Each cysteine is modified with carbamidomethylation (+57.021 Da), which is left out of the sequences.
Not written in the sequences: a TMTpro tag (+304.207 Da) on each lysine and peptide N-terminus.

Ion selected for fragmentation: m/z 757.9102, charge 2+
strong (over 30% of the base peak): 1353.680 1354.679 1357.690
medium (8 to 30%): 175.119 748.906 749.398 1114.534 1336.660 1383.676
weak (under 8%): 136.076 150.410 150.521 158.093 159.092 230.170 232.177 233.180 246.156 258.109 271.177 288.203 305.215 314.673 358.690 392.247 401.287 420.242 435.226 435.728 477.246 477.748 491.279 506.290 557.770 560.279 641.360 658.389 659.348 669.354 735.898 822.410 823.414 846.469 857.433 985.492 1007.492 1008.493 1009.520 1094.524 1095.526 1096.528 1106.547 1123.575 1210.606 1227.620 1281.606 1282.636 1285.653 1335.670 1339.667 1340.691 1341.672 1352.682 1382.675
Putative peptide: SNYSTQELLR
Certainty: 99%
PTMs: only the fixed ones; Chemical formula: C59[13C]7H108N16[15N]2O22; Precursor mass error: -0.2 ppm; Intensity explained: 28%; From protein: Dynamin-1-like protein (Dnm1l, Q8K1M6); Taxon: Mus musculus; Specificity: one end was not made by the enzyme; Order not shown by the fragments: S4-T5
Peak labels: 136.08: immonium Y | 158.09: y1-NH3 | 175.12: y1 | 271.18: y2-NH3 | 288.20: y2 | 305.22: intact tag | 392.25: b1 | 401.29: y3 | 506.29: b2 | 641.36: a3 | 658.39: y5 | 669.35: b3 | 748.91: p-H2O 2+ | 749.40: p-NH3 2+ | 846.47: y7 | 857.43: b5 | 985.49: b6 | 1096.53: b7-H2O | 1106.55: y9-NH3 | 1114.53: b7 | 1123.58: y9 | 1227.62: b8

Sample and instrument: Organism(s): Mus musculus. Conditions of this sample: extract: streptavidin-enriched biotinylated proteins; fraction: fraction 4. The enzyme used for digestion was trypsin. Fragmented by HCD.